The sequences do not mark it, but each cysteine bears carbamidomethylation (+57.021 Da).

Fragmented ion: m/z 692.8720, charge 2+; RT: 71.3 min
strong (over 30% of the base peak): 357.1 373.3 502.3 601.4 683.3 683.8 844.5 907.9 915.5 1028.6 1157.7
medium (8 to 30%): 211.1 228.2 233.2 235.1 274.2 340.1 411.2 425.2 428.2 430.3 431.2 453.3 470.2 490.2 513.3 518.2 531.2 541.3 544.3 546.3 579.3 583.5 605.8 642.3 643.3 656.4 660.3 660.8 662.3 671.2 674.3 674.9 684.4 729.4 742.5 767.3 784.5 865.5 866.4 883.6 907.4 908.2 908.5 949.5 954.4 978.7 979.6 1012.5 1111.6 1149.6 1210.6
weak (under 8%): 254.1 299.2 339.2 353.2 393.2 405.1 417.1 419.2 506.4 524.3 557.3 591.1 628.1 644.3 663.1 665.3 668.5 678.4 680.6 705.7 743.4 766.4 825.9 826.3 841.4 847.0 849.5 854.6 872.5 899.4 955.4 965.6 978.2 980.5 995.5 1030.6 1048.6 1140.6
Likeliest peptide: LNELADQVEVVR (99%)
Chemical formula: C59H101N17O21 | Monoisotopic mass: 1383.7358 Da | Mass error: -4.6 ppm | Share of listed intensity explained: 53% | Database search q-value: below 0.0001 | Protein's organism: Prymnesium parvum | Order not fixed by the main ion series: L1-N2
Matched peaks:
211.1 b2-NH3
228.2 b2
274.2 y2
339.2 b3-H2O
340.1 b3-NH3
357.1 b3
373.3 y3
453.3 b4-NH3
470.2 b4
502.3 y4
513.3 a5
524.3 b5-NH3
541.3 b5
579.3 y10^2+
601.4 y5
656.4 b6
683.8 precursor-H2O^2+
729.4 y6
766.4 b7-H2O
767.3 b7-NH3
784.5 b7
844.5 y7
865.5 b8-H2O
866.4 b8-NH3
883.6 b8
915.5 y8
995.5 b9-NH3
1012.5 b9
1028.6 y9
1111.6 b10
1140.6 y10-NH3
1157.7 y10
1210.6 b11

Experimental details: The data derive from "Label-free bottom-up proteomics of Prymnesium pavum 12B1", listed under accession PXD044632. Organism(s): Prymnesium parvum. Sample conditions: strain: 12B1; material: lyophilized cell pellet; extract: tryptic peptides (urea/SDS lysate). Proteins were proteolysed with trypsin. Instrument and fragmentation method: Orbitrap Fusion, CID. Expect fragment mass errors of up to 0.5 m/z.